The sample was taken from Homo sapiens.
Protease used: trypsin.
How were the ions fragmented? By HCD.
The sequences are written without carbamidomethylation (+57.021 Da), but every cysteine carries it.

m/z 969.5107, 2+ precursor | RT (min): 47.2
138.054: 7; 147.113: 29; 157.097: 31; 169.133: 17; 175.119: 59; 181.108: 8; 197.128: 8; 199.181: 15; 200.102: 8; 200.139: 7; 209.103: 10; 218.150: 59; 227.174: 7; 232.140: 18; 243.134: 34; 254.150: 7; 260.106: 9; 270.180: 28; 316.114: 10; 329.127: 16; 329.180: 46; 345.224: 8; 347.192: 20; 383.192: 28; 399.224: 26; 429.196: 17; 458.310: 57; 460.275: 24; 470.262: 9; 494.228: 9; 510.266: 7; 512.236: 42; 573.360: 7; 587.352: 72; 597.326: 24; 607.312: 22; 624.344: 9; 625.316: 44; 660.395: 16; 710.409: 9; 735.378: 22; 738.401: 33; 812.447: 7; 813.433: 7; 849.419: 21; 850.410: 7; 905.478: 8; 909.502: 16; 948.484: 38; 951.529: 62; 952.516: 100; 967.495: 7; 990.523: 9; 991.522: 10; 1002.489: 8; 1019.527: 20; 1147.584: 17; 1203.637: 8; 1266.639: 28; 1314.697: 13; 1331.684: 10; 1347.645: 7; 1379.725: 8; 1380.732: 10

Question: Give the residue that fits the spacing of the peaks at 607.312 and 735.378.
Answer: The observed gap, 128.066, agrees with the residue mass of glutamine (Q), 128.059.

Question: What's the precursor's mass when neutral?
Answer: 1937.007 Da, where the mass equals 2 times (m/z − 1.00728).

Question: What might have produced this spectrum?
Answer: (carb)-ILEAHQNVAQMSLIEAK
Chance of being right: 0.99

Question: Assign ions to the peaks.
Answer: 147.11 y1 | 218.15 y2 | 347.19 y3 | 460.28 y4 | 573.36 y5 | 660.40 y6 | 990.52 y9 | 1203.64 y11 | 1331.68 y12 | 157.10 b1 | 270.18 b2 | 399.22 b3 | 470.26 b4 | 607.31 b5 | 735.38 b6 | 849.42 b7 | 948.48 b8 | 1019.53 b9 | 510.27 b9++ | 1147.58 b10 | 200.14 y2-H2O | 329.18 y3-H2O | 1002.49 b9-NH3 | 1347.65 b12-H2O | 991.52 y9 isotope

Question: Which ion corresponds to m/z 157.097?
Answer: m/z 157.097 is identified as b1, representing the first residue (I), charge 1+.

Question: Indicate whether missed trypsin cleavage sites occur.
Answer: There are none.

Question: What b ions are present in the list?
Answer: b1, b2, b3, b4, b5, b6, b7, b8, b9 and b10.